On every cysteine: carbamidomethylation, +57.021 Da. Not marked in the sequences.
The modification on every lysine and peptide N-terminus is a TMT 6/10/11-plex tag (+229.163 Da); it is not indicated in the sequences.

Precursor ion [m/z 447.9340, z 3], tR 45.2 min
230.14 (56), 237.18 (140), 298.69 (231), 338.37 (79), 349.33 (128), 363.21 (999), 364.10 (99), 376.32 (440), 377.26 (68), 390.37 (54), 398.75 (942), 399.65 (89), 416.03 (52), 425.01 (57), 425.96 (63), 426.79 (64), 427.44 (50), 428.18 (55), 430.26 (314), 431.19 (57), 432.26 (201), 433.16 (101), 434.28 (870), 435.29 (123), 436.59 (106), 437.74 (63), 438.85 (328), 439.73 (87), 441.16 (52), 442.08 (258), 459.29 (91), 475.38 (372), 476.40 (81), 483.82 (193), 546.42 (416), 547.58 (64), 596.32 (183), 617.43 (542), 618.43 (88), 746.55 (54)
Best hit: TQHEAAVK (prob. 0.99)
PTMs: only the fixed ones
Formula: C53[13C]8H102N14[15N]2O17
Calculated monoisotopic mass: 1340.7818 Da
Matched intensity: 68%
Source protein: Centrosomal protein of 131 kDa (CEP131, Q9UPN4)
Location: 1056-1063
Order not fixed by the main ion series: T1-Q2
Marked peaks: 363.21 = b4++ | 398.75 = b5++ | 434.28 = b6++ | 617.43 = y4 | 376.32 = y1 | 546.42 = y3 | 475.38 = y2 | 298.69 = b3++ | 483.82 = b7++ | 596.32 = b3 | 459.29 = b2 | 618.43 = y4 iso1 | 476.40 = y2 iso1 | 377.26 = y1 iso1 | 547.58 = y3 iso1 | 746.55 = y5

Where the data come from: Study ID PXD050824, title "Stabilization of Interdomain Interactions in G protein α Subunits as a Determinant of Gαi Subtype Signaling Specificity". Source organism: Homo sapiens. Cleavage enzyme: trypsin. For these measurements the instrument was Orbitrap Fusion and fragmentation was done by CID. MS2 resolution: low (0.5 m/z tolerance).